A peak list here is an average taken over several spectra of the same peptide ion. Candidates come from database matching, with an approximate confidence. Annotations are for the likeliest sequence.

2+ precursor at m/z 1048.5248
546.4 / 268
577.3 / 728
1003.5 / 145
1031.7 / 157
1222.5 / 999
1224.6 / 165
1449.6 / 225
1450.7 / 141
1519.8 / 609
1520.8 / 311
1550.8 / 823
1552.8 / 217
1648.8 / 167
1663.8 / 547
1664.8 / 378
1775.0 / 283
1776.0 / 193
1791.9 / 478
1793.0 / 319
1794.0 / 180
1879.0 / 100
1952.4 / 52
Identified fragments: y4 at 577.3 | y9 at 1222.5 | y11 at 1449.6 | y12 at 1550.8 | y13 at 1663.8 | b2 at 546.4 | b10 at 1519.8 | b11 at 1648.8 | b8-NH3 at 1224.6 | b12-NH3 at 1791.9 | y11 isotope at 1450.7 | b10 isotope at 1520.8 | y13 isotope at 1664.8 | b12-NH3 isotope at 1793.0
Peptide matches: {"(itraq8)-QITQVYGFYDEC(cam)LR": "90%"}
Share of listed intensity explained: 82%
Cleavages seen: 6 of 13

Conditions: Material from Arabidopsis thaliana was analysed. The method of fragmentation was CID. Fragment masses are of low resolution, good to about 0.5 m/z.